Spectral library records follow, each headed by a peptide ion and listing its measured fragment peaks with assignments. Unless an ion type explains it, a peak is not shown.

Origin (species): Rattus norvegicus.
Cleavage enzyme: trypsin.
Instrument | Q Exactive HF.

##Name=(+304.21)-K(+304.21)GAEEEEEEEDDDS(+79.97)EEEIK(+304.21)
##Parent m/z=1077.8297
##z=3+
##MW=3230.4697
mass/charge;Relative;Ion
305.214;18;whole tag
369.262;7;b1^2
451.319;100;y1
497.812;13;b4^2
564.403;42;y2
626.853;21;b6^2
675.436;5;y3-H2O
693.445;35;y3
737.517;10;b1
804.478;8;y4-H2O
822.489;23;y4
865.574;5;b3
933.448;6;b11-H2O^2
951.527;8;y5
990.961;4;b12-H2O^2
994.615;5;b4
1020.550;17;y6-H3PO4
1071.825;7;precursor-H2O^3
1123.661;21;b5
1135.578;15;y7-H3PO4
1156.511;6;b15-H3PO4^2
1205.489;4;b15^2
1250.607;12;y8-H3PO4
1252.703;6;b6
1285.556;13;b17-H3PO4^2
1334.541;5;b17^2
1365.632;9;y9-H3PO4
1381.743;41;b7
1510.785;50;b8
1623.716;4;y11-H3PO4
1768.868;22;b10
1883.891;35;b11
2113.950;29;b13
Est. probability: 0.99

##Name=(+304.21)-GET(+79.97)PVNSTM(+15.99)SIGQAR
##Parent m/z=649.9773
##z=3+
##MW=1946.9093
mass/charge;Relative;Ion
169.133;26;int PV-CO
174.087;3;int NS-CO
175.119;15;y1
197.128;3;int PV
202.082;6;int NS
229.129;3;y2-NH3
246.156;8;y2
249.090;2;int TM(+15.99)
305.214;7;whole tag
311.171;4;int PVN
362.236;10;b1
374.215;3;y3
414.209;4;y4-NH3
431.236;41;y4
463.283;4;a2
491.278;19;b2
544.319;15;y5
574.315;100;b3-H3PO4
613.342;4;y6-H2O
631.352;49;y6
671.368;31;b4-H3PO4
672.292;14;b3
714.389;30;y7-CH4SO
770.437;20;b5-H3PO4
778.387;22;y7
815.436;19;y8-CH4SO
840.418;15;a5
861.426;4;y8-H2O
868.412;14;b5
879.434;11;y8
884.478;25;b6-H3PO4
902.468;28;y9-CH4SO
966.466;12;y9
971.511;3;b7-H3PO4
982.456;4;b6
1016.511;48;y10-CH4SO
1063.484;6;y10-NH3
1080.510;20;y10
1115.581;2;y11-CH4SO
Est. probability: 0.99